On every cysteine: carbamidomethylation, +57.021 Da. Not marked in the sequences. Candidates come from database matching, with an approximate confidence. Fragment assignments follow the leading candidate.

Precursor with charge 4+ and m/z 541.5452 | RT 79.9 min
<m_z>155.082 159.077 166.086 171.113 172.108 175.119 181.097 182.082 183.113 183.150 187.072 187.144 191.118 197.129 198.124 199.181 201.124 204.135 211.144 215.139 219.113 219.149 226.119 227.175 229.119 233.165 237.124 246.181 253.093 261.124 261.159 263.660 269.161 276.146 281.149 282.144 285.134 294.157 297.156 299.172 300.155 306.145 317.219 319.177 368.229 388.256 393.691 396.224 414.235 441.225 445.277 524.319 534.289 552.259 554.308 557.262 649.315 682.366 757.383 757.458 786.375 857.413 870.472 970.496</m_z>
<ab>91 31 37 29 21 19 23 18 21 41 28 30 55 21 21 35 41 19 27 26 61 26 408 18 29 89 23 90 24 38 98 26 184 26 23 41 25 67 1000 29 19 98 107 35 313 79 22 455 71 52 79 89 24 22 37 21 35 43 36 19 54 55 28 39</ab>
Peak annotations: y2 +GK = 204.135; y3 +G = 261.159; y6 +SSV = 534.289; y7 +D = 649.315; y8 +H = 786.375; y8++ = 393.691; y9 +A = 857.413; y10 +L = 970.496; b3 +GVH = 294.157; b4 +F = 441.225; b5 +I = 554.308; b6 +Q = 682.366; b3-H2O = 276.146
Candidate: GVHFIQVPTTILAHDSSVGGK
P(correct): 90%
PTMs: none | Monoisotopic mass: 2162.1484 Da | Precursor mass error: +1.5 ppm | Intensity explained: 12% | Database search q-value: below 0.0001 | From protein: 3-dehydroquinate synthase (aroB, P63617) | Observed mass: 2162.152 Da

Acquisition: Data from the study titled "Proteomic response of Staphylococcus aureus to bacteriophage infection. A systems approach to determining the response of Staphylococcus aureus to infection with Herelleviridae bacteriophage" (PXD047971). This one is from Staphylococcus aureus. Sample conditions: strain: SA191REV (sequence type 239); material: cells; medium: LB. The protease here was trypsin. Tandem mass spectra were obtained on Q Exactive HF.